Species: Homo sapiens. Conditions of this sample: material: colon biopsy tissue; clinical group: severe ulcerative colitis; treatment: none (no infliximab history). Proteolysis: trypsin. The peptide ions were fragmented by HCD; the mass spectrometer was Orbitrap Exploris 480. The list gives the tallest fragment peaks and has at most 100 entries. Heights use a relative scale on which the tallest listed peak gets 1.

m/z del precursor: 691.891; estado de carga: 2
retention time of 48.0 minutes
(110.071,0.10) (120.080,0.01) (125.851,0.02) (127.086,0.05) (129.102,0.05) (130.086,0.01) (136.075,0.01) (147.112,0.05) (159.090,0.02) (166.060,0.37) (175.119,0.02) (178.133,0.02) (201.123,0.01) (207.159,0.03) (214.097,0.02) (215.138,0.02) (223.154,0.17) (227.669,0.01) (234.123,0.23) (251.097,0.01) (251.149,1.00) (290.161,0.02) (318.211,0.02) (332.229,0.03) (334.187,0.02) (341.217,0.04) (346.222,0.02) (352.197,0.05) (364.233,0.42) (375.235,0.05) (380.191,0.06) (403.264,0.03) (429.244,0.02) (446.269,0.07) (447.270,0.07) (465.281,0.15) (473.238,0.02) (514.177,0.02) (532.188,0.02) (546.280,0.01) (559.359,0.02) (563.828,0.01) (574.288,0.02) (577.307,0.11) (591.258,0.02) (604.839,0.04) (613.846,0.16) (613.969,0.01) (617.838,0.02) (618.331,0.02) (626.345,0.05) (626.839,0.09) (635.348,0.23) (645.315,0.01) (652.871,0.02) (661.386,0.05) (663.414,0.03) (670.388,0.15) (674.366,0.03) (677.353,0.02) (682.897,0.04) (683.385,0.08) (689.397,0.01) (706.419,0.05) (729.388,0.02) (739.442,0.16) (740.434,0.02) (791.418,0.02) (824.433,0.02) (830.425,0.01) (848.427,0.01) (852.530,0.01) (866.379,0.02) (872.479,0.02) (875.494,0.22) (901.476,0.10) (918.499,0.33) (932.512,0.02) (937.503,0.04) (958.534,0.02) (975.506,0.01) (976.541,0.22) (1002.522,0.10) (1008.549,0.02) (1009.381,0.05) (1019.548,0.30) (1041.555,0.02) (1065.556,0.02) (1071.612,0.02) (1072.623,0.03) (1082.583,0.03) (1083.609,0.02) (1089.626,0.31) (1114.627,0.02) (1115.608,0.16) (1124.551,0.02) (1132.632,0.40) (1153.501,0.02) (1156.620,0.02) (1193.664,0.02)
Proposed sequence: IHLTPDFIAGK[Carbamyl]K
Confidence in the match: 90%
Mods: carbamylation on K11 | Share of listed intensity explained: 58% | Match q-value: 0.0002 | Species: Homo sapiens | Order not shown by the fragments: P5-D6
Identified fragments:
m/z 110.071: H immonium
m/z 120.080: F immonium
m/z 129.102: y1-H2O
m/z 130.086: y1-NH3
m/z 147.112: y1
m/z 215.138: int. LT
m/z 223.154: a2
m/z 251.149: b2
m/z 318.211: y2
m/z 334.187: int. HLT-H2O
m/z 346.222: b3-H2O
m/z 352.197: int. HLT
m/z 364.233: b3
m/z 375.235: y3
m/z 429.244: y4-NH3
m/z 446.269: y4
m/z 447.270: b4-H2O
m/z 465.281: b4
m/z 473.238: int. PDFI
m/z 559.359: y5
m/z 626.345: y11-H2O++
m/z 626.839: y11-NH3++
m/z 635.348: y11++
m/z 677.353: b6
m/z 683.385: precursor-NH3++
m/z 689.397: y6-NH3
m/z 706.419: y6
m/z 824.433: b7
m/z 901.476: y8-NH3
m/z 918.499: y8
m/z 937.503: b8
m/z 1002.522: y9-NH3
m/z 1008.549: b9
m/z 1019.548: y9
m/z 1065.556: b10
m/z 1114.627: y10-H2O
m/z 1115.608: y10-NH3
m/z 1132.632: y10